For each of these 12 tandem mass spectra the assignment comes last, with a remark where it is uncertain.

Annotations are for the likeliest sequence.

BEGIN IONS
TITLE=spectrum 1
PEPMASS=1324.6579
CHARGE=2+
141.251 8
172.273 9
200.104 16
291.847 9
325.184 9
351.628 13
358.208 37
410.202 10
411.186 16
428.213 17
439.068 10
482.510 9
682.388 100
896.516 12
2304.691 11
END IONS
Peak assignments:
358.208,y3 +PNK
682.388,y6 +PLN
896.516,y8 +TI
200.104,b2 +QA
428.213,b4 +EV
410.202,b4-H2O
411.186,b4-NH3
325.184,int(PLN)
Interpretation: QAEVINYYDEESPTITIPLNPNK
Probability correct: 60%

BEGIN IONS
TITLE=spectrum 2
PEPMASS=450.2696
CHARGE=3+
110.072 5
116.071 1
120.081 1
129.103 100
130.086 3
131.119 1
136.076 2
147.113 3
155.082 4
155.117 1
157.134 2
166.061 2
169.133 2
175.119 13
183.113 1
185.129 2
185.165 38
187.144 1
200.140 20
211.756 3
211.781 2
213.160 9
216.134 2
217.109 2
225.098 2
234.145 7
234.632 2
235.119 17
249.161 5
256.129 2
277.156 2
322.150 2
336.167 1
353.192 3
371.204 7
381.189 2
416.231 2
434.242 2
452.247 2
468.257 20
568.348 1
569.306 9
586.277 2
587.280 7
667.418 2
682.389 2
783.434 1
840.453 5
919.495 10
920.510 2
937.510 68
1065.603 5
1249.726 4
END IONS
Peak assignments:
147.113,y1 +K
682.389,y6
667.418,b6
129.103,y1-H2O
130.086,y1-NH3
136.076,immonium Y
Interpretation: KTLPRAGTYTIK
Probability correct: 60%

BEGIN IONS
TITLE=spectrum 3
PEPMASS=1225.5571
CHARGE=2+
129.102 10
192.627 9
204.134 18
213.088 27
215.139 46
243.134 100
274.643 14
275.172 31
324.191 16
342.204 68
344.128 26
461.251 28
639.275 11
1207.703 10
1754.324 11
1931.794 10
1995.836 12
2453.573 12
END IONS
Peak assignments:
204.134,y2 +GK
275.172,y3 +A
461.251,y4 +W
1995.836,y17
243.134,b2 +EI
342.204,b3 +V
129.102,y1-H2O
324.191,b3-H2O
215.139,a2
213.088,int(PD)
Interpretation: EIVLPDM[+15.9949]LGQDYSSMMYWAGK
Probability correct: 35%
Next best: EIVLPDMLGQDYSSM[+15.9949]MYWAGK (30%); EIVLPDMLGQDYSSMM[+15.9949]YWAGK (25%)
Positional isomers that this scan does not fully resolve.
Protein match: Uncharacterized protein YslB (yslB, P42955)
Taxon: Bacillus subtilis

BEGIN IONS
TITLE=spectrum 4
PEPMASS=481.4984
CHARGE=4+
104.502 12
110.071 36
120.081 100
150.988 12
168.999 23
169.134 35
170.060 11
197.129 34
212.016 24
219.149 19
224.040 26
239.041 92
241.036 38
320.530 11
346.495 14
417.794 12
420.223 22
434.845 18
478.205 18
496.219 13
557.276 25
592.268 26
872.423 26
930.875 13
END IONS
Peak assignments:
420.223,y4
557.276,y5 +H
872.423,y8 +DVT
496.219,b4
478.205,b4-H2O
592.268,b5-NH3
169.134,int(PV-CO)
197.129,int(PV)
110.071,immonium H
120.081,immonium F
Interpretation: QETHLPVFVDVTHSTGR
Probability correct: 90%
Protein match: Protein AroA(G) (aroA, P39912)
Taxon: Bacillus subtilis

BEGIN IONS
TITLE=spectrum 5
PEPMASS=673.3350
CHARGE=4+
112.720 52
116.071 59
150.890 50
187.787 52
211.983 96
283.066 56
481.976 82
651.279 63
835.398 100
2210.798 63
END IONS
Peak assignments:
651.279,y5
835.398,y7 +IA
Interpretation: ESIAQIAAISAADEEVGSLIAEAM[+15.9949]ER
Probability correct: 60%

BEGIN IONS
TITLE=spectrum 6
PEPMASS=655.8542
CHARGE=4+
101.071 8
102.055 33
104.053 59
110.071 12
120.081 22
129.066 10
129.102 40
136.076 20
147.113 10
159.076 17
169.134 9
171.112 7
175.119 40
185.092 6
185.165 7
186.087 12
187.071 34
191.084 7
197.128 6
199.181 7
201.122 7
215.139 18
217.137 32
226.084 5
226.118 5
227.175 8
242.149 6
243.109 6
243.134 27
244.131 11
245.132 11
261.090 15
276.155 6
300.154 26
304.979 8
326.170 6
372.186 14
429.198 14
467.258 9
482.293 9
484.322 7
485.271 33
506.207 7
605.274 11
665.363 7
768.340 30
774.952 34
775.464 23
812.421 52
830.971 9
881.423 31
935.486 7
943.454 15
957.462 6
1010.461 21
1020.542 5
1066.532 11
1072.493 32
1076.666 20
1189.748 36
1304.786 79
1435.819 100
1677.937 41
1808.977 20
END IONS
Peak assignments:
175.119,y1 +R
484.322,y4 +PVL
482.293,y8++
1076.666,y9 +L
1189.748,y10 +I
1304.786,y11 +D
1435.819,y12 +M
774.952,y13++ +L
1677.937,y14 +E
1808.977,y15 +M
129.066,b2 +AG
372.186,b4 +DK
485.271,b5 +L
812.421,b8 +PTE
943.454,b9 +M
1072.493,b10 +E
830.971,y14-NH3++
226.084,b3-H2O
467.258,b5-H2O
665.363,b7-H2O
101.071,a2
169.134,int(PV-CO)
197.128,int(PV)
199.181,int(IL-CO)
215.139,int(EL-CO)
217.137,int(LM-CO)
227.175,int(IL)
243.134,int(EL)
245.132,int(LM)
261.090,int(EM)
102.055,immonium E
104.053,immonium M
110.071,immonium H
Interpretation: AGDKLPTEMELMDILHVSRPVLR
Probability correct: 99%
Protein match: Uncharacterized HTH-type transcriptional regulator YcbG (ycbG, P42239)
Taxon: Bacillus subtilis

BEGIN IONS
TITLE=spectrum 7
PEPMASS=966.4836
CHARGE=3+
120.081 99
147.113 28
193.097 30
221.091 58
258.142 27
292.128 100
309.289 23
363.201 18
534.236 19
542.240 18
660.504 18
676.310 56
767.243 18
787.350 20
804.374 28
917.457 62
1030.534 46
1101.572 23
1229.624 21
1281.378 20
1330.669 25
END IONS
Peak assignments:
147.113,y1 +K
534.236,y4 +EEE
676.310,y6 +AA
804.374,y7 +Q
917.457,y8 +L
1030.534,y9 +I
1101.572,y10 +A
1229.624,y11 +Q
1330.669,y12 +T
221.091,b2 +GY
292.128,b3 +A
258.142,y2-H2O
787.350,y7-NH3
193.097,a2
120.081,immonium F
Interpretation: GYAVGQFNLNNLEFTQAILQAAEEEK
Probability correct: 90%
Protein match: Probable fructose-bisphosphate aldolase (fbaA, P13243)
Taxon: Bacillus subtilis

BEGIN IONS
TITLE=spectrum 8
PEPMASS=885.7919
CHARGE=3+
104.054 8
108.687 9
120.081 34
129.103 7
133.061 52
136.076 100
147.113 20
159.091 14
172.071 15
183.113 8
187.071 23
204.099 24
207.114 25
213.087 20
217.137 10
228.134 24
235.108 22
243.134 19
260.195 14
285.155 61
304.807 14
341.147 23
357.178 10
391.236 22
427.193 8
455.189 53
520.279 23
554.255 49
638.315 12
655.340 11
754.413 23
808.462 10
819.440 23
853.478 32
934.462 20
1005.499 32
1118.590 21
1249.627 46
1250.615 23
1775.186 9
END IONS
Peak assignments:
147.113,y1 +K
260.195,y2 +L
391.236,y3 +M
520.279,y4 +E
819.440,y6 +WL
934.462,y7 +D
1005.499,y8 +A
1118.590,y9 +L
1249.627,y10 +M
172.071,b2 +NG
285.155,b3 +L
655.340,b6 +LEQ
754.413,b7 +V
853.478,b8 +V
129.103,y1-H2O
638.315,b6-NH3
187.071,int(AD)
213.087,int(PD)
228.134,int(QV)
243.134,int(LE)
341.147,int(PDQ)
357.178,int(EQV)
455.189,int(PDQN)
554.255,int(PDQNV)
104.054,immonium M
159.091,immonium W
Interpretation: NGLLEQVVPDQNVMLADWLEMLK
Probability correct: 99%
Protein match: tRNA threonylcarbamoyladenosine biosynthesis protein TsaB (tsaB, O05516)
Taxon: Bacillus subtilis

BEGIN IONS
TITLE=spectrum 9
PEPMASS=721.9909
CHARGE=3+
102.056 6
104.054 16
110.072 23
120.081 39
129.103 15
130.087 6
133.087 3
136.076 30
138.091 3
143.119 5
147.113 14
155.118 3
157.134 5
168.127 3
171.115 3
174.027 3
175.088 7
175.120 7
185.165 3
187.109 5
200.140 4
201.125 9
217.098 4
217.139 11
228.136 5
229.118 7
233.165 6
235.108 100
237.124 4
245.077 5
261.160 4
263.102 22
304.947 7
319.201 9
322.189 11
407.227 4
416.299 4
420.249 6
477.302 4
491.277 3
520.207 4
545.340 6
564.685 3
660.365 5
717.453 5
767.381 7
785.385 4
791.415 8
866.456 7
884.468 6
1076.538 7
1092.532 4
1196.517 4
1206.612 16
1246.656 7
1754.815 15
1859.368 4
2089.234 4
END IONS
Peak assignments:
147.113,y1 +K
416.299,y3 +LR
545.340,y4 +E
660.365,y5 +D
791.415,y6 +M
1076.538,y9 +GDL
1246.656,y11 +GL
263.102,b2 +DF
129.103,y1-H2O
130.087,y1-NH3
200.140,y3-NH3++
1754.815,y15-H2O
235.108,a2
143.119,int(GL-CO)
171.115,int(GL)
201.125,int(DL-CO)
228.136,int(GLG)
229.118,int(DL)
245.077,int(ED)
102.056,immonium E
104.054,immonium M
120.081,immonium F
136.076,immonium Y
Interpretation: DFEDM[+15.9949]TYGLGDLMDELRK
Probability correct: 90%
Protein match: tRNA-2-methylthio-N(6)-dimethylallyladenosine synthase (miaB, O31778)
Taxon: Bacillus subtilis

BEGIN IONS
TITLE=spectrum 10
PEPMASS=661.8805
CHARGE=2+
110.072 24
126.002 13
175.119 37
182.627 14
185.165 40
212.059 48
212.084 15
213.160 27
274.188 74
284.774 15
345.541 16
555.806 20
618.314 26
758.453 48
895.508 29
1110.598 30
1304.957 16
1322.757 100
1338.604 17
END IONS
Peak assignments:
175.119,y1 +R
274.188,y2 +V
758.453,y7
895.508,y8 +H
1110.598,y10 +NT
555.806,y10++
213.160,b2 +IV
185.165,a2
1322.757,p
110.072,immonium H
Interpretation: IVNTHGIKGEVR
Probability correct: 90%
Protein match: Ribosome maturation factor RimM (rimM, O31740)
Taxon: Bacillus subtilis

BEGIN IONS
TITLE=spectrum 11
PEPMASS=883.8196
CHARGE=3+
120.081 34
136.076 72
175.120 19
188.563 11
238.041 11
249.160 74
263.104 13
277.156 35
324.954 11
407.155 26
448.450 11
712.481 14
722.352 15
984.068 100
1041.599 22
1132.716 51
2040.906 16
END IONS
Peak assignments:
175.120,y1 +R
712.481,y6
1132.716,y10
984.068,y18++
1041.599,y19++ +D
277.156,b2 +LY
249.160,a2
263.104,int(FD)
407.155,int(SGFD)
120.081,immonium F
136.076,immonium Y
Interpretation: LYSGFDPTADSLHIGHLLPILTLR
Probability correct: 90%
Protein match: Tyrosine--tRNA ligase 1 (tyrS1, P22326)
Taxon: Bacillus subtilis

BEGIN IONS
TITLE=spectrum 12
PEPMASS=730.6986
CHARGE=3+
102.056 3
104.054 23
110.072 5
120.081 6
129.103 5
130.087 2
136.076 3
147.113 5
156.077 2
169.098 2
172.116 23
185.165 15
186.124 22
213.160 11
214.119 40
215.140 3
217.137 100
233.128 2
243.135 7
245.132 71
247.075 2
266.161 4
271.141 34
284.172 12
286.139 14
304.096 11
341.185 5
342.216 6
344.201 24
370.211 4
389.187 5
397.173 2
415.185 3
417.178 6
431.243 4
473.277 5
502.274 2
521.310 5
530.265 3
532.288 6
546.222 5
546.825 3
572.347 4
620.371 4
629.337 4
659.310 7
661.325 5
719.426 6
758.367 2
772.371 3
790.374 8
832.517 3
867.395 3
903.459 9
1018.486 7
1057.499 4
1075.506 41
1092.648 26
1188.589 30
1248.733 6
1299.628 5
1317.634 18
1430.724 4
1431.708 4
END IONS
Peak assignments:
147.113,y1 +K
284.172,y2 +H
431.243,y3 +F
532.288,y4 +T
661.325,y5 +E
790.374,y6 +E
903.459,y7 +L
1018.486,y8 +D
1075.506,y9 +G
1188.589,y10 +L
1317.634,y11 +E
1430.724,y12 +L
245.132,b2 +ML
344.201,b3 +V
629.337,b6 +LGD
129.103,y1-H2O
130.087,y1-NH3
266.161,y2-H2O
772.371,y6-H2O
1057.499,y9-H2O
1299.628,y11-H2O
217.137,a2
185.165,int(LV-CO)
213.160,int(LV)
215.140,int(LE-CO)
243.135,int(LE)
247.075,int(DM)
286.139,int(LGD)
304.096,int(GDM)
415.185,int(ELGD)
417.178,int(LGDM)
102.056,immonium E
104.054,immonium M
110.072,immonium H
120.081,immonium F
Interpretation: MLVLGDMLELGDLEETFHK
Probability correct: 99%
Protein match: UDP-N-acetylmuramoyl-tripeptide--D-alanyl-D-alanine ligase (murF, P96613)
Taxon: Bacillus subtilis

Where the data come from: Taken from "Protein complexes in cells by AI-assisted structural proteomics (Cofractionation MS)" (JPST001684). The biological source of the sample is Bacillus subtilis subsp. subtilis str. 168. Digestion of the proteins employed trypsin. The spectra were recorded on Q Exactive.